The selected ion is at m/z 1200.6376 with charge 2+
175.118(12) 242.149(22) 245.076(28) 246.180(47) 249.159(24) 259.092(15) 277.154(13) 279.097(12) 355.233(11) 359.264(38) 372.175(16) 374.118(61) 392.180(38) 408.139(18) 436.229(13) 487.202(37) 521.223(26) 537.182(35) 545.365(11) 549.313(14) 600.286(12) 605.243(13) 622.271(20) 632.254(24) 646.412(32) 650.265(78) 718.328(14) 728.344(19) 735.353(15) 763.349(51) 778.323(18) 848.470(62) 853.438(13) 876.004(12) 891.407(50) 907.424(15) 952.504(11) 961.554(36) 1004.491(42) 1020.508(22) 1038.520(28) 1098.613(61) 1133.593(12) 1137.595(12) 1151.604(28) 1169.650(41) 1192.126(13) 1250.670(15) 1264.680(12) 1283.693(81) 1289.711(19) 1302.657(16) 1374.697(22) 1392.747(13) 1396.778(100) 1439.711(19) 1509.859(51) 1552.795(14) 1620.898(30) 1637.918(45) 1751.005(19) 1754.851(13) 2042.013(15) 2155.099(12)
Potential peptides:
* LYDEEIQILNAHISDTSVIVK (confident)
Calculated monoisotopic mass: 2399.2584 Da; Intensity explained: 82%; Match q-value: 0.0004; Order not shown by the fragments: L1-Y2, S14-D15, S17-V18, V20-K21
Interpreted peaks: 1396.778 y13 | 1283.693 y12 | 650.265 b5 | 848.470 y8 | 374.118 int DEE | 1098.613 y10 | 763.349 b6 | 1509.859 y14 | 891.407 b7 | 246.180 y2 | 1637.918 y15 | 1004.491 b8 | 1169.650 y11 | 392.180 b3 | 359.264 y3 | 487.202 int DEEI | 961.554 y9 | 537.182 int YDEE | 646.412 y6 | 1620.898 y15-NH3 | 245.076 int DE | 521.223 b4 | 249.159 a2 | 632.254 b5-H2O | 242.149 int IQ | 622.271 a5 | 1439.711 b12 | 1751.005 y16 | 408.139 int YDE | 372.175 int EEI | 1302.657 b11 | 2042.013 b18 | 259.092 int EE | 735.353 a6 | 1552.795 b13 | 277.154 b2 | 1192.126 precursor-NH3 2+ | 1754.851 b15 | 436.229 int LNAH | 279.097 int YD | 2155.099 b19 | 876.004 y16 2+ | 545.365 y5 | 355.233 int IQI

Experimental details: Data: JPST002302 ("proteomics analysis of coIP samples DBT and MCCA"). Origin (species): Mus musculus. Experimental condition: genotype: wild type; treatment: anti-MCCA antibody pull-down. Proteolytic enzyme: trypsin. Acquisition details: instrument Q Exactive, fragmentation HCD.